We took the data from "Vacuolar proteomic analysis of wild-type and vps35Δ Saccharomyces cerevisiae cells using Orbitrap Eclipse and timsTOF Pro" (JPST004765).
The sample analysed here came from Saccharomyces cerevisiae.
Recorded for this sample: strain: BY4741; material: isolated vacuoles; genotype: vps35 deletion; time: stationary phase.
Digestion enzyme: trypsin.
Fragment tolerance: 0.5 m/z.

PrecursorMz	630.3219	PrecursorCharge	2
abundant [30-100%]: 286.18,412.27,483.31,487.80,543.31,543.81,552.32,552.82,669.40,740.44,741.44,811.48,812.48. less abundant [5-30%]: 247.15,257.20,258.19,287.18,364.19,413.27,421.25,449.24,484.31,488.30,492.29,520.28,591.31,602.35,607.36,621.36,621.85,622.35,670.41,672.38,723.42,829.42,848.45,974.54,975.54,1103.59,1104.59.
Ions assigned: 412.27 (y3 +HQK); 483.31 (y4 +A); 669.40 (y5 +K[Carboxymethyl]); 740.44 (y6 +A); 811.48 (y7 +A); 974.54 (y8 +Y); 487.80 (y8^2+); 1103.59 (y9 +E); 552.32 (y9^2+); 286.18 (b3 +GVE); 449.24 (b4 +Y); 520.28 (b5 +A); 591.31 (b6 +A); 848.45 (b8 +K[Carboxymethyl]A); 257.20 (y2-H2O); 723.42 (y6-NH3); 421.25 (a4); 492.29 (a5); 258.19 (a3 or y2-NH3); 621.36 (precursor-H2O^2+); 413.27 (y3 M+1); 484.31 (y4 M+1); 670.41 (y5 M+1); 741.44 (y6 M+1); 812.48 (y7 M+1); 975.54 (y8 M+1); 1104.59 (y9 M+1)
Top candidate: GVEYAAK[Carboxymethyl]AHQK
Est. probability: 75%
Alternative assignments: nothing close